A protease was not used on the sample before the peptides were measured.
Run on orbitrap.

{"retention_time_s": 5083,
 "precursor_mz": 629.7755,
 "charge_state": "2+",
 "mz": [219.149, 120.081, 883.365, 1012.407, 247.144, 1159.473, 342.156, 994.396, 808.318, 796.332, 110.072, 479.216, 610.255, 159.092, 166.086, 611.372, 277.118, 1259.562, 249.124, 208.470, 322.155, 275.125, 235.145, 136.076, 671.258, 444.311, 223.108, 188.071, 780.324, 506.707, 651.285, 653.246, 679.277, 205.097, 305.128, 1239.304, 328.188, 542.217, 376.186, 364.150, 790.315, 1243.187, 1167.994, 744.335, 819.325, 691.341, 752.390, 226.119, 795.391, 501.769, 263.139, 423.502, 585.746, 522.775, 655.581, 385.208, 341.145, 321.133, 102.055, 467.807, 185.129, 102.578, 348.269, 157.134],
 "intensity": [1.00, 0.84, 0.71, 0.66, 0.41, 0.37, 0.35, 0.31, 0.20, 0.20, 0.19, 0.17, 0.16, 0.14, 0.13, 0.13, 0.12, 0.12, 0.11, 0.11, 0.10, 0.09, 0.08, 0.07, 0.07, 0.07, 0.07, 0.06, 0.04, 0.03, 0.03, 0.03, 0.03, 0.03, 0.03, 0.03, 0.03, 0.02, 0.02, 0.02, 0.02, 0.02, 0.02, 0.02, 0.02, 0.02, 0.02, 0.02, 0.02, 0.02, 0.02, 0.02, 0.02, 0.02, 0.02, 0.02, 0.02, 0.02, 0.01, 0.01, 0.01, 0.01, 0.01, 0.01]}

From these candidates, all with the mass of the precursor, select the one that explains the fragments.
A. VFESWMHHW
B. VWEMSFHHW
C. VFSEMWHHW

The answer is A. Count of matched b and y ions: 11 for A, 5 for B and 9 for C.

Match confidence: confident
Interpreted peaks: imm(E) at 102.055, imm(H) at 110.072, imm(F) at 120.081, imm(W) at 159.092, y1 at 205.097, a2 at 219.149, b2 at 247.144, int. FE-CO at 249.124, int. HH at 275.125, int. FE at 277.118, y2 at 342.156, int. FES at 364.150, b3 at 376.186, y3 at 479.216, y7²⁺ at 506.707, int. SWMH at 542.217, y4 at 610.255, y5 at 796.332, y6 at 883.365, y7-H2O at 994.396, y7 at 1012.407, y8 at 1159.473